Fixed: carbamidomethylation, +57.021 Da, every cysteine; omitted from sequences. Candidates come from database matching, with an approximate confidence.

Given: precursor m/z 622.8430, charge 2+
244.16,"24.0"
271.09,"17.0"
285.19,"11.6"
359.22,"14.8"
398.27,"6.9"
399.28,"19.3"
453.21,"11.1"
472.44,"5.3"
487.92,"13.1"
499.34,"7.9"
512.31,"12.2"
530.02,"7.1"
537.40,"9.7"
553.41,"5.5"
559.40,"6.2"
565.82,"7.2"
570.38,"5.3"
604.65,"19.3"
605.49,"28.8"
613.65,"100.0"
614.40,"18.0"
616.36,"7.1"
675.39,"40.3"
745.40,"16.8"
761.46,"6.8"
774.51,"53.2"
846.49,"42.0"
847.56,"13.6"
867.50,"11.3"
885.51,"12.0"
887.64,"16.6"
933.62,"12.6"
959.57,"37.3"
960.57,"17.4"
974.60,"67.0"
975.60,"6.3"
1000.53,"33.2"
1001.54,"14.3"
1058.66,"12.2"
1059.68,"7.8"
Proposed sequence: NGVSIVYISHR, probability 99%
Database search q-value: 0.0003
Neutral mass: 1243.671 Da
Order taken from the database: H10-R11
Peak annotations: {"399.28": "y_3 +SHR", "512.31": "y_4 +I", "675.39": "y_5 +Y", "774.51": "y_6 +V", "887.64": "y_7 +I", "974.60": "y_8 +S", "487.92": "y_8²⁺", "537.40": "y_9²⁺ +V", "565.82": "y_10²⁺ +G", "271.09": "b_3 +NGV", "570.38": "b_6 +SIV", "846.49": "b_8 +YI", "933.62": "b_9 +S", "453.21": "b_5-H2O", "553.41": "b_6-NH3", "613.65": "parent-H2O²⁺", "847.56": "b_8 M+1", "975.60": "y_8 M+1"}

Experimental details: The sample material stems from Bacillus subtilis subsp. subtilis str. 168. Sample conditions: strain: 168 trp+; material: cells; extract: trypsin digest; method: LTQ Orbitrap Elite, CID. Protease for the digest: trypsin. Which fragmentation method? CID. Fragment m/z values are accurate only to about 0.5.